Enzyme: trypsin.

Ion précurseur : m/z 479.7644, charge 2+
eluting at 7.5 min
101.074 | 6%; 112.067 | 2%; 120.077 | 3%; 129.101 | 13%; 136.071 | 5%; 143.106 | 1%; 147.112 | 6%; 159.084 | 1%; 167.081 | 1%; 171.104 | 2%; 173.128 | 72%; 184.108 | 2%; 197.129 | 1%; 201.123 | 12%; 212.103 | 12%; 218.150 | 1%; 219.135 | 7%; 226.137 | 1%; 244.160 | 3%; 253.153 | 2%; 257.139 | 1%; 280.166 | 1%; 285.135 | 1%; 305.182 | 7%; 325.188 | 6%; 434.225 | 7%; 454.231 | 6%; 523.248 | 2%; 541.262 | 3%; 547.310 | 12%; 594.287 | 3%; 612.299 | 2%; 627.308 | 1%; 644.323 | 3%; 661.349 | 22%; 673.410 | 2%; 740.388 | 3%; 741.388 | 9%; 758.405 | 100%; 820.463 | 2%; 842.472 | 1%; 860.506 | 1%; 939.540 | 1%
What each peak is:
ion	m/z
y1-H2O	129.101
y1	147.112
a2	173.128
PN-CO internal	184.108
VP internal	197.129
b2	201.123
PN internal	212.103
y2	218.150
b3-H2O	280.166
y3	305.182
PNI internal	325.188
y4	434.225
PNIE internal	454.231
PNIES internal	541.262
y5	547.310
PNIESA internal	612.299
y6-NH3	644.323
y6	661.349
y7-H2O	740.388
y7	758.405
Rank 1: TVPNIESAK
P(correct): 0.99
Modifications: none
Molecular formula: C41H71N11O15
Bond coverage: 7 of 8
Observed mass: 957.514 Da